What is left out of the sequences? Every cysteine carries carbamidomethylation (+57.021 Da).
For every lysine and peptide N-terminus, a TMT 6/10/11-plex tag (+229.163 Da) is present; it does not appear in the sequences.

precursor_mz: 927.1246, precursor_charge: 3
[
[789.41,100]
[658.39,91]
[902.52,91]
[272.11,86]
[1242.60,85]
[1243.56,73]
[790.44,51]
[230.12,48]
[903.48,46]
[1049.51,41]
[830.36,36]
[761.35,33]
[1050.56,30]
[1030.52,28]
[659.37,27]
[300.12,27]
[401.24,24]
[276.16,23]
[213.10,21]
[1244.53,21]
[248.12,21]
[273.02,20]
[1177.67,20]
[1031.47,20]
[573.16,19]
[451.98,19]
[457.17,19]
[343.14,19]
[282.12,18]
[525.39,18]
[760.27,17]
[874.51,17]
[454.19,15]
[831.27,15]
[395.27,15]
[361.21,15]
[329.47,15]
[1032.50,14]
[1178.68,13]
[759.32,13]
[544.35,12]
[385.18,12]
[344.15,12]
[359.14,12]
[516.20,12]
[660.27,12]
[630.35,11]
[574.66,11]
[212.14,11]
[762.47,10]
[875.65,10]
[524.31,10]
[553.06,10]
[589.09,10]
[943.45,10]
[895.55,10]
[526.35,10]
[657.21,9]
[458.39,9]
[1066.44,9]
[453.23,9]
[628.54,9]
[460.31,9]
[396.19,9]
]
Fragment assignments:
y2: 272.11
y3: 401.24
y4: 516.20
y7: 759.32
y8: 830.36
y9: 943.45
y10: 1030.52
y12: 1242.60
b3: 457.17
b4: 544.35
b5: 658.39
b6: 789.41
b7: 902.52
b8: 1049.51
b9: 1177.67
a5: 630.35
a7: 874.51
y5 or y11^2: 573.16
b5 13C: 659.37
b6 13C: 790.44
y8 13C: 831.27
b7 13C: 903.48
y10 13C: 1031.47
b8 13C: 1050.56
b9 13C: 1178.68
y12 13C: 1243.56
Candidate sequences:
1. GGLSNMLFQCSLPDSIASVGDEPR (confidence 99%)
Molecular formula: C115[13C]4H192N31[15N]O40S2
Calculated monoisotopic mass: 2778.3520 Da
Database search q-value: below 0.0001
Source protein: Choline kinase alpha (Chka, O54804)

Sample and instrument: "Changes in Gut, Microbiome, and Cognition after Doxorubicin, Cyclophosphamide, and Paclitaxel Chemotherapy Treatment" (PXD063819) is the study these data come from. Organism: Mus musculus. Mice were treated with chemotherapy (doxorubicin, cyclophosphamide and paclitaxel) to relate intestinal inflammation, gut microbiome changes and cognitive changes. Proteins were quantified in one TMT multiplex combining treated and control samples, split into basic-pH super-fractions. Peptides were produced with trypsin as the protease. Tandem mass spectra were obtained on Orbitrap Eclipse. Expect fragment mass errors of up to 0.5 m/z.